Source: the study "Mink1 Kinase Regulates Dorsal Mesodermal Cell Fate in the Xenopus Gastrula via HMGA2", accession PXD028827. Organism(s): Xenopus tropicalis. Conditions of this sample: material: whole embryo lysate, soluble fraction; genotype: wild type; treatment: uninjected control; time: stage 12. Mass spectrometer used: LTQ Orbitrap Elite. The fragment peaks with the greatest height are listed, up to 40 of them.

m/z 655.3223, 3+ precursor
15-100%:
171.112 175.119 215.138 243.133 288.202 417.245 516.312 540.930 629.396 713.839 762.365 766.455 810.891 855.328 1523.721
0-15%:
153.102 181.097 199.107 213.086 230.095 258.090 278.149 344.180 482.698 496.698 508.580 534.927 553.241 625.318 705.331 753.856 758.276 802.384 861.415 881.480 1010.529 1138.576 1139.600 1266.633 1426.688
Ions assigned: 175.119 -> y1 +R; 288.202 -> y2 +L; 417.245 -> y3 +E; 516.312 -> y4 +V; 629.396 -> y5 +L; 766.455 -> y6 +H; 881.480 -> y7 +N[Deamidated]; 1010.529 -> y8 +E; 1138.576 -> y9 +Q; 1266.633 -> y10 +Q; 713.839 -> y11^2 +C[Carbamidomethyl]; 1523.721 -> y12 +P; 762.365 -> y12^2; 810.891 -> y13^2 +P; 540.930 -> y13^3; 861.415 -> y14^2 +T; 243.133 -> b2 +IE; 344.180 -> b3 +T; 705.331 -> y11-NH3^2; 753.856 -> y12-NH3^2; 802.384 -> y13-NH3^2; 215.138 -> a2; 171.112 -> internal-TP-CO; 181.097 -> internal-TP-H2O; 199.107 -> internal-TP; 230.095 -> internal-PC[Carbamidomethyl]-CO; 258.090 -> internal-PC[Carbamidomethyl]; 758.276 -> internal-PC[Carbamidomethyl]QQEN[Deamidated]
Potential peptides:
  IETPPC[Carbamidomethyl]QQEN[Deamidated]HLVELR: secure, 99%
Matched intensity: 87%; Bonds covered: 14 of 15; Neutral mass: 1962.945 Da; Residues whose order the peaks leave open: I1-E2